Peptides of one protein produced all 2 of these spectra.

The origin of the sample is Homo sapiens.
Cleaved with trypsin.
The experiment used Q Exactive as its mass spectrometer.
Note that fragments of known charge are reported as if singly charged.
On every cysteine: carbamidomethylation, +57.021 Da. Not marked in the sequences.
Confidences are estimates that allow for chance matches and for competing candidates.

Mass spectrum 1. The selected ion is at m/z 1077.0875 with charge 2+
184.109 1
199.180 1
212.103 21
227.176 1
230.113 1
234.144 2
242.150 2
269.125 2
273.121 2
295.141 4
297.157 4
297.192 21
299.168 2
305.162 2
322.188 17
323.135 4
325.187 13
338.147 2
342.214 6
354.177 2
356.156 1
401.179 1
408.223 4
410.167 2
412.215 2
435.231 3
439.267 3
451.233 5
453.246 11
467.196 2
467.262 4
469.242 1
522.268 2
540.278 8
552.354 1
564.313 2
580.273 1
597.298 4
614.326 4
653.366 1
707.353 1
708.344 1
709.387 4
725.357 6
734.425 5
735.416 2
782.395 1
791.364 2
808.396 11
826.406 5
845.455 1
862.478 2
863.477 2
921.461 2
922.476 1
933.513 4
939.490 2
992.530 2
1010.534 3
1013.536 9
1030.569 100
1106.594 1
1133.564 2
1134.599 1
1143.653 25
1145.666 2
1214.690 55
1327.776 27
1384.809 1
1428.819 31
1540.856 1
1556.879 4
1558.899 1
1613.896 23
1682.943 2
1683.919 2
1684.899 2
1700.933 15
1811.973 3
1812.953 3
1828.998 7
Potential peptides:
- PGGLQSGQTIALPAQGLIEFR, near certain
Peak identities: y2+ +FR 322.188; y3+ +E 451.233; y4+ +I 564.313; y6+ +GL 734.425; y7+ +Q 862.478; y8+ +A 933.513; y9+ +P 1030.569; y10+ +L 1143.653; y11+ +A 1214.690; y12+ +I 1327.776; y13+ +T 1428.819; y14+ +Q 1556.879; y15+ +G 1613.896; y16+ +S 1700.933; y17+ +Q 1828.998; b3+ +PGG 212.103; b4+ +L 325.187; b5+ +Q 453.246; b6+ +S 540.278; b7+ +G 597.298; b8+ +Q 725.357; b9+ +T 826.406; b10+ +I 939.490; b11+ +A 1010.534; y2-NH3+ 305.162; y7-NH3+ 845.455; y9-NH3+ 1013.536; y16-NH3+ 1683.919; y17-NH3+ 1811.973; b5-H2O+ 435.231; b6-H2O+ 522.268; b7-NH3+ 580.273; b8-H2O+ 707.353; b9-H2O+ 808.396; b12-NH3+ 1106.594; a3+ 184.109; a4+ 297.192; internal-LI-CO 199.180; internal-LI 227.176; internal-QT 230.113; internal-LQ 242.150; internal-QSG 273.121; internal-PAQ 297.157; internal-PAQG 354.177; internal-QSGQ 401.179; internal-PAQGL 467.262; y7+ iso1 863.477

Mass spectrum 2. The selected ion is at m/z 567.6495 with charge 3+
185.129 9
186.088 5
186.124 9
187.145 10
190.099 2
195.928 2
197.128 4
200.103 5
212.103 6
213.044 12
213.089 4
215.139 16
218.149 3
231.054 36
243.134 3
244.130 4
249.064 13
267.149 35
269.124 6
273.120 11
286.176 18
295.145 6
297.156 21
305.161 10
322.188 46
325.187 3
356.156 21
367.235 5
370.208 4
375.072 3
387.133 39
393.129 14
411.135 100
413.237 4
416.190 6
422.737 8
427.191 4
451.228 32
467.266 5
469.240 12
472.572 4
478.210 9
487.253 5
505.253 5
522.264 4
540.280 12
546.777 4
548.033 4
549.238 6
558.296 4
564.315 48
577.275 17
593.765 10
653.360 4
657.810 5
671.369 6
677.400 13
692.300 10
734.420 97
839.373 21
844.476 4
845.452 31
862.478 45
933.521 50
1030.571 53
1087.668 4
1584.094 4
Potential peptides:
- SGQTIALPAQGLIEFR, near certain
Peak identities: y2+ +FR 322.188; y3+ +E 451.228; y4+ +I 564.315; y5+ +L 677.400; y6+ +G 734.420; y7+ +Q 862.478; y8+ +A 933.521; y8++ 467.266; y9+ +P 1030.571; b3+ +SGQ 273.120; b5+ +TI 487.253; b6+ +A 558.296; b7+ +L 671.369; y2-NH3+ 305.161; y7-H2O+ 844.476; y7-NH3+ 845.452; y7-H2O++ 422.737; b4-H2O+ 356.156; b5-H2O+ 469.240; b6-H2O+ 540.280; b7-H2O+ 653.360; internal-IA 185.129; internal-GQ 186.088; internal-TI-CO 187.145; internal-TI-H2O 197.128; internal-AQ 200.103; internal-TI 215.139; internal-IE 243.134; internal-TIA 286.176; internal-PAQ 297.156; internal-AQGL 370.208; internal-GLIE 413.237

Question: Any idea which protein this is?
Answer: Transcriptional regulator protein Pur-beta (PURB, Q96QR8).

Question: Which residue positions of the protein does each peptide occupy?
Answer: PGGLQSGQTIALPAQGLIEFR (163-183), SGQTIALPAQGLIEFR (168-183).

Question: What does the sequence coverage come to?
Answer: 7% (21 of 312 residues).